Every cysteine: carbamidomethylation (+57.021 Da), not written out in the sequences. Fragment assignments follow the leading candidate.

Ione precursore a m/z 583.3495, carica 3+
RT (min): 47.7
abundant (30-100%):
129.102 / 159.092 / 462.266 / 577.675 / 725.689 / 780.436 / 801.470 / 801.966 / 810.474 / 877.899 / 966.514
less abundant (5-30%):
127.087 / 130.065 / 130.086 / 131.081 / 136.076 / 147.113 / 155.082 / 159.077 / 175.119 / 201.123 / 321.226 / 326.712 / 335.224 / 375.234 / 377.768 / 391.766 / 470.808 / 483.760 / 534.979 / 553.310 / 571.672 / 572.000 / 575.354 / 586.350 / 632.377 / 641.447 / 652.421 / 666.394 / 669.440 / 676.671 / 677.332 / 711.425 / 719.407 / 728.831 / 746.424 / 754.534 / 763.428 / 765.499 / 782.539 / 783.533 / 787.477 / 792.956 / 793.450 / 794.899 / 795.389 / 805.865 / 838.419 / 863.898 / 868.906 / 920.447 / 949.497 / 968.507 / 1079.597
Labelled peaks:
147.113: y1 +K
553.310: y4 +RSY
666.394: y5 +L
780.436: y6 +N
966.514: y7 +W
483.760: y7(2+)
1079.597: y8 +I
810.474: y13(2+)
669.440: b6
335.224: b6(2+)
391.766: b7(2+) +I
801.470: b13(2+)
129.102: y1-H2O
130.086: y1-NH3
949.497: y7-NH3
801.966: y13-NH3(2+)
652.421: b6-NH3
326.712: b6-NH3(2+)
765.499: b7-NH3
711.425: b12-NH3(2+)
792.956: b13-NH3(2+)
641.447: a6
577.675: parent-NH3(3+)
131.081: int GT-CO
159.077: int GT
136.076: Imm-Y
159.092: Imm-W
Best match: KGTRIIIWNLRSYK [99%]
Modifications: none
Chemical formula: C81H134N24O19
Precursor error: +0.5 ppm
Taxon: Homo sapiens

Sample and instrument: Species of origin: Homo sapiens. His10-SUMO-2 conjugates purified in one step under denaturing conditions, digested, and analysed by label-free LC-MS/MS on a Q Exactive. Conditions of this sample: strain: U2OS; treatment: hydroxyurea; time: 24 h; extract: His10-SUMO-2 conjugate purification (denaturing). Proteolysis was carried out with trypsin. Fragmentation type: HCD.